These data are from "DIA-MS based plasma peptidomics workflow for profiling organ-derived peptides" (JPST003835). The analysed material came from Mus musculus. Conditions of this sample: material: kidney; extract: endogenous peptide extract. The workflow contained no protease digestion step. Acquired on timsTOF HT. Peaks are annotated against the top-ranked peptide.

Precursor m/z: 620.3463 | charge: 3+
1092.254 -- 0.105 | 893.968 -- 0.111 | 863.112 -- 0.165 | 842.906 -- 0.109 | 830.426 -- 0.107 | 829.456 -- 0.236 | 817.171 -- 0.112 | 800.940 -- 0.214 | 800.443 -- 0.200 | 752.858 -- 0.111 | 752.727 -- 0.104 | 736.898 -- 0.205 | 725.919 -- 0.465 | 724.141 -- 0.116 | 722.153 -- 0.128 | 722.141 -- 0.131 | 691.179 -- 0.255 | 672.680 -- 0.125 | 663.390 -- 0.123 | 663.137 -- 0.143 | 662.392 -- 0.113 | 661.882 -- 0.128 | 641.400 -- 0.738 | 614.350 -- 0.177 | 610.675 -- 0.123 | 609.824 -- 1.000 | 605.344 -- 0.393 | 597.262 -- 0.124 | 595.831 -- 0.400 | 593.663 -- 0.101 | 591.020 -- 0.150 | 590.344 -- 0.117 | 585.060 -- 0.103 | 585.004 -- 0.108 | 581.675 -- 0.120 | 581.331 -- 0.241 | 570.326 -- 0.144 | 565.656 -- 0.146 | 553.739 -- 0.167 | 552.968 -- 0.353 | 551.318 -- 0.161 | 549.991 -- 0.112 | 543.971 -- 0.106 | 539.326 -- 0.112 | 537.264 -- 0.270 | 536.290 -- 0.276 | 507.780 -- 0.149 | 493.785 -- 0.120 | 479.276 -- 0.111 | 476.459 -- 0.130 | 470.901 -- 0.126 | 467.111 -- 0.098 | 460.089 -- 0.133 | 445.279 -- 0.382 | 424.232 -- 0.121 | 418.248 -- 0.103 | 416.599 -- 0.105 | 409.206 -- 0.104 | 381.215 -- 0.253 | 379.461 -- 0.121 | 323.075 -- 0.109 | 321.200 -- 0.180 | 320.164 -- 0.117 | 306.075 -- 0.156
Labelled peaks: y7++ 321.200 | a4 381.215 | b4 409.206 | y5 445.279 | b9++ 507.780 | b10++ 536.290 | b5 537.264 | y12++ 605.344 | b11++ 609.824 | precursor-H2O+++ 614.350 | y7 641.400 | y13++ 661.882 | y14++ 725.919 | b15++ 800.443 | b15++ isotope 800.940
Interpretation: [Gln->pyro-Glu]-QPSIQLARHGFPVGKGLA
Est. probability: 90%
Competing matches: nothing close
Theoretical neutral mass: 1858.0214 Da
Intensity explained: 42%
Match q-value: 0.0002
Measured neutral mass: 1858.017 Da